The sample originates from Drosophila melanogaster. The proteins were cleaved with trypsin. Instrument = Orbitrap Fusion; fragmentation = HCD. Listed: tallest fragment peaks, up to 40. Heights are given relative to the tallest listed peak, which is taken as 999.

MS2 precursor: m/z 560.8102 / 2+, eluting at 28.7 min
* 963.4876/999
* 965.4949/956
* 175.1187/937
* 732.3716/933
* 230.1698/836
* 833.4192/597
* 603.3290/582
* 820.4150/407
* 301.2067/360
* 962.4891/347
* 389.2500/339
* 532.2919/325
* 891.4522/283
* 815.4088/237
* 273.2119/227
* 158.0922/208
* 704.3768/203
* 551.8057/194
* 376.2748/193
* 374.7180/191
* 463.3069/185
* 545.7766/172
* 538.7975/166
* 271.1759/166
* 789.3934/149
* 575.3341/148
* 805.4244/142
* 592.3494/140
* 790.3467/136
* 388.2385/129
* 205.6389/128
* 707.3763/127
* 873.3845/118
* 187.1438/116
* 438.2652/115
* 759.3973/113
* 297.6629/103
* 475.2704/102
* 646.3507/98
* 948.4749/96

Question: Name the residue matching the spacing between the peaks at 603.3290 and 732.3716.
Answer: The residue mass of glutamate (E) is 129.0426, which matches the gap of 129.0426.

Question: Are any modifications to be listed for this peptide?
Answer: Yes, specifically a TMT 6/10/11-plex tag on the N-terminus.

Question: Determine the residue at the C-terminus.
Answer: R = arginine.

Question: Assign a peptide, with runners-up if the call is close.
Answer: (tmt)-ASSGAETLR
Probability correct: 99%

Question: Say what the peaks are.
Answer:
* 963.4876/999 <?>
* 965.4949/956 <?>
* 175.1187/937 <y1>
* 732.3716/933 <b6>
* 230.1698/836 <cleaved tag>
* 833.4192/597 <b7>
* 603.3290/582 <b5>
* 820.4150/407 <y8>
* 301.2067/360 <b1>
* 962.4891/347 <?>
* 389.2500/339 <y3>
* 532.2919/325 <b4>
* 891.4522/283 <?>
* 815.4088/237 <b7-H2O>
* 273.2119/227 <a1>
* 158.0922/208 <y1-NH3>
* 704.3768/203 <a6>
* 551.8057/194 <parent-H2O++>
* 376.2748/193 <?>
* 374.7180/191 <?>
* 463.3069/185 <?>
* 545.7766/172 <?>
* 538.7975/166 <?>
* 271.1759/166 <y2-NH3>
* 789.3934/149 <?>
* 575.3341/148 <a5>
* 805.4244/142 <a7>
* 592.3494/140 <?>
* 790.3467/136 <?>
* 388.2385/129 <b2>
* 205.6389/128 <?>
* 707.3763/127 <?>
* 873.3845/118 <?>
* 187.1438/116 <?>
* 438.2652/115 <?>
* 759.3973/113 <?>
* 297.6629/103 <?>
* 475.2704/102 <b3>
* 646.3507/98 <y6>
* 948.4749/96 <?>

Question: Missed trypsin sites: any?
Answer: Missed sites: 0.